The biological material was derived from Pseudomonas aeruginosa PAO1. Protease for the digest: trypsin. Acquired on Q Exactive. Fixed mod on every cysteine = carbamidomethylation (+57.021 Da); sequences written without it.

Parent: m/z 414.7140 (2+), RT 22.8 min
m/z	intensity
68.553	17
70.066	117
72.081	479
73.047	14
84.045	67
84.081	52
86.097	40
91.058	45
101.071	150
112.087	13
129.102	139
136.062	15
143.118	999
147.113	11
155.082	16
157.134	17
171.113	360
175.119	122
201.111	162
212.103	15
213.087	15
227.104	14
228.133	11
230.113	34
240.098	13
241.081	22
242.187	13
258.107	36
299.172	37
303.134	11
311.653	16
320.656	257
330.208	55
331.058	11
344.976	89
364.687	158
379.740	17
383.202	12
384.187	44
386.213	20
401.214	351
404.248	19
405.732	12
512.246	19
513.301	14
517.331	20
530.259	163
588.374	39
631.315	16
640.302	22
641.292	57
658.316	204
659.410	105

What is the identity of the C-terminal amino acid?
R = arginine.

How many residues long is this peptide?
The peptide is 7 residues long.

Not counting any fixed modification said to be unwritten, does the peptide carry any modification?
None.

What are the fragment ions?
{"y1 +R": 175.119, "y3 +PE": 401.214, "y4 +E": 530.259, "y5 +Q": 658.316, "b2 +AV": 171.113, "b3 +Q": 299.172, "y3-H2O": 383.202, "y3-NH3": 384.187, "y4-H2O": 512.246, "y5-H2O": 640.302, "y5-NH3": 641.292, "y5-H2O^2": 320.656, "a2": 143.118, "int EP": 227.104, "int VQ": 228.133, "int QE-CO": 230.113, "int QE-H2O": 240.098, "int QE": 258.107, "immonium P": 70.066, "immonium V": 72.081, "immonium E-H2O": 84.045, "immonium Q": 101.071, "immonium R-NH3": 112.087}

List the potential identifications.
AVQEPER
Assignment confidence: 0.98

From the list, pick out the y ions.
y1, y3, y4 and y5.

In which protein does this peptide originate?
PvdL (pvdL, Q9I157), residues 19 to 25.

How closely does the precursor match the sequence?
From the calculated m/z, 414.7141, an error of -0.3 ppm follows.